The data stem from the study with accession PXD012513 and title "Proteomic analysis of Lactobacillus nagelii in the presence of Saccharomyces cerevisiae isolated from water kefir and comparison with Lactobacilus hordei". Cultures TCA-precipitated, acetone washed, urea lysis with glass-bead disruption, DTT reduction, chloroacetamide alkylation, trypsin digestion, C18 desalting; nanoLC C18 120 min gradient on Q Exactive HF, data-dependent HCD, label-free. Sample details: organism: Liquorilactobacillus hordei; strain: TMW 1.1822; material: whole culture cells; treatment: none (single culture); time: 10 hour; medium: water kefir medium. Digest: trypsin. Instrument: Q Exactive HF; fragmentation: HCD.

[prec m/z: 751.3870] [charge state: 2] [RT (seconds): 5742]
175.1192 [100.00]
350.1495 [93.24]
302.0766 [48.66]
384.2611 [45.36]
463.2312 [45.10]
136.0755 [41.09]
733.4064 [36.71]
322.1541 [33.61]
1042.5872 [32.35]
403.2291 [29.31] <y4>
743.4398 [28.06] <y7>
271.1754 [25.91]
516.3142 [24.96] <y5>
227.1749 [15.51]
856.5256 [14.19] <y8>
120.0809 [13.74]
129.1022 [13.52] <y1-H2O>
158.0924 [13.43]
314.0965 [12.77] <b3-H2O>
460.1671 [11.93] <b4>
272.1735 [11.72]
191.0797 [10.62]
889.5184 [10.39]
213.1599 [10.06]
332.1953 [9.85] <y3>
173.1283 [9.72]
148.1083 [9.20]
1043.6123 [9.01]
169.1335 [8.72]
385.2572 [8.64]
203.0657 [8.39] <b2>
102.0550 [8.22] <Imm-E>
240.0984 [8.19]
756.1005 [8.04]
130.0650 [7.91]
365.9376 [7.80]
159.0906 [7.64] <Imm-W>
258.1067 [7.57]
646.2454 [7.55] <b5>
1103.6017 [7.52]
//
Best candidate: DSEQWINIIAANK
Certainty: near certain, 99%
Mods: none
Mass error: +1.5 ppm
Share of listed intensity explained: 21%
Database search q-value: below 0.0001
Protein match: Lipoprotein (BSQ49_03685, A0A3S6QN38)
Protein's organism: Liquorilactobacillus hordei
Precursor neutral mass: 1500.759 Da